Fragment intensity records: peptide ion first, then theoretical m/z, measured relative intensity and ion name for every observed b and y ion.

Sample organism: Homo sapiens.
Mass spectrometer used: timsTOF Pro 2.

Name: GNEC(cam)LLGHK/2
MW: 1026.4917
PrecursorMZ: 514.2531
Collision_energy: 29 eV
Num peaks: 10
284.172 84 y2
301.114 26 b3
341.193 23 y3
454.277 100 y4
567.361 40 y5
687.313 6 b6
727.392 81 y6
744.334 19 b7
856.435 24 y7
881.393 15 b8

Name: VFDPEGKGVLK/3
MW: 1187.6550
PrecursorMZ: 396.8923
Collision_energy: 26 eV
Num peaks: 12
260.197 47 y2
359.265 35 y3
362.171 24 b3
414.253 100 y8^2+
416.287 47 y4
471.766 17 y9^2+
544.382 30 y5
545.301 73 y10^2+
601.403 44 y6
730.446 49 y7
827.499 72 y8
942.525 25 y9

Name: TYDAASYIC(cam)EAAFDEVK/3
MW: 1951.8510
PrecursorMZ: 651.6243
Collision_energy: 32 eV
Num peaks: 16
380.145 11 b3
451.182 88 b4
490.251 43 y4
522.219 35 b5
534.737 94 y9^2+
637.319 100 y5
708.356 93 y6
772.315 29 b7
779.393 87 y7
885.399 27 b8
908.436 37 y8
1045.430 16 b9
1068.467 75 y9
1181.551 7 y10
1344.614 41 y11
1502.683 31 y13

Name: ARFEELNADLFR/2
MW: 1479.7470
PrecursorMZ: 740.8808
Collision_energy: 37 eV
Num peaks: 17
228.146 55 b2
322.187 14 y2
435.271 100 y3
504.257 75 b4
550.298 34 y4
633.299 8 b5
735.378 45 y6
746.383 16 b6
848.462 44 y7
860.426 28 b7
931.463 38 b8
977.505 22 y8
1046.490 60 b9
1106.548 20 y9
1159.574 19 b10
1253.616 49 y10
1306.643 18 b11

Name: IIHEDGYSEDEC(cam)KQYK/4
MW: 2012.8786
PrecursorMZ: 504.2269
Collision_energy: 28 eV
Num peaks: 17
310.176 34 y2
333.166 7 b6^2+
364.234 42 b3
438.235 100 y3
550.240 69 y8^2+
566.330 50 y4
580.249 43 b10^2+
593.756 51 y9^2+
608.304 46 b5
665.325 43 b6
726.360 72 y5
828.389 18 b7
855.403 28 y6
894.362 31 y14^2+
970.430 39 y7
1099.472 63 y8
1186.505 50 y9

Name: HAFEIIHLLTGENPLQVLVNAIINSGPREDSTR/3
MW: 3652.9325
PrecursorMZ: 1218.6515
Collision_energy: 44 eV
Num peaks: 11
363.199 66 y3
485.214 33 b4
598.298 50 b5
711.382 62 b6
738.386 42 b13^2+
848.441 15 b7
1074.609 32 b9
1240.149 39 y23^2+
1347.214 100 y25^2+
1472.286 33 y27^2+
1528.828 23 y28^2+

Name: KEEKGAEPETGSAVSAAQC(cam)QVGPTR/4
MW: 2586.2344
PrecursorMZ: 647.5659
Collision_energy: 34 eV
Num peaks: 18
373.219 39 y3
430.241 62 y4
529.309 48 y5
550.267 100 b10^2+
572.304 31 b5
643.341 34 b6
657.368 57 y6
657.812 61 b13^2+
772.384 64 b7
817.398 86 y7
821.900 45 b17^2+
885.929 55 b18^2+
945.457 49 y8
998.479 50 b9
1016.494 71 y9
1087.531 39 y10
1314.617 36 b13
1413.686 21 b14